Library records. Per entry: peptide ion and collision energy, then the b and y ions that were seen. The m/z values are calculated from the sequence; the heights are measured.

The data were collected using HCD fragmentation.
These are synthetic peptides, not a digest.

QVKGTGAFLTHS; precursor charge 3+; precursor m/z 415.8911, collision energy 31
106.050 2 y1
228.134 4 b2
229.124 2 y4 2+
243.109 100 y2
302.658 14 y5 2+
344.156 86 y3
413.251 1 b4
457.241 77 y4
509.769 2 y10 2+
514.298 2 b5
571.320 7 b6
604.309 39 y5
642.357 10 b7
675.346 5 y6
732.367 5 y7
789.425 1 b8
890.437 4 y9

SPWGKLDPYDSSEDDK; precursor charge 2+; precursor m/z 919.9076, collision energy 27
147.113 8 y1
185.092 12 b2
262.140 27 y2
371.171 13 b3
377.167 14 y3
428.193 14 b4
506.209 5 y4
556.288 25 b5
593.241 9 y5
669.372 21 b6
680.273 34 y6
706.315 5 y12 2+
734.826 15 y13 2+
784.399 71 b7
795.300 13 y7
827.865 26 y14 2+
846.855 4 b15 2+
876.392 10 y15 2+
958.364 3 y8
1044.515 6 b9
1055.416 100 y9
1159.542 15 b10
1170.443 40 y10
1283.527 28 y11
1411.622 8 y12
1462.649 5 b13
1468.644 22 y13
1577.675 6 b14
1654.723 8 y14
1692.702 5 b15

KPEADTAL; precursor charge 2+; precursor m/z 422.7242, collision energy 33
132.102 100 y1
203.139 13 y2
226.155 22 b2
355.198 9 b3
426.235 15 b4
541.262 25 b5
642.309 40 b6
713.346 24 b7

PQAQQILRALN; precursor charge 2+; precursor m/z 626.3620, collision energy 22
133.061 2 y1
226.119 23 b2
246.145 1 y2
297.156 8 b3
317.182 2 y3
425.214 6 b4
468.275 10 b8 2+
473.283 11 y4
503.793 36 b9 2+
553.273 4 b5
560.335 100 b10 2+
577.836 3 y10 2+
586.367 9 y5
666.357 7 b6
699.451 5 y6
779.441 6 b7
827.510 5 y7
935.542 2 b8
955.568 5 y8
1006.579 1 b9
1026.605 17 y9
1119.663 1 b10
1154.664 1 y10

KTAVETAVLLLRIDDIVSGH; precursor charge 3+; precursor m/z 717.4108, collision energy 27
156.077 88 y1
213.098 26 y2
230.150 15 b2
300.130 43 y3
301.187 4 b3
399.199 10 y4
400.255 13 b4
512.283 29 y5
529.298 8 b5
619.349 4 y11 2+
627.310 10 y6
675.891 6 y12 2+
701.383 4 b7
725.425 11 y13 2+
742.337 4 y7
760.943 11 y14 2+
762.461 9 b14 2+
811.467 42 y15 2+
819.975 45 b15 2+
875.989 46 y16 2+
876.517 53 b16 2+
925.523 28 y17 2+
926.051 46 b17 2+
961.041 81 y18 2+
969.567 11 b18 2+
998.078 30 b19 2+
1011.565 100 y19 2+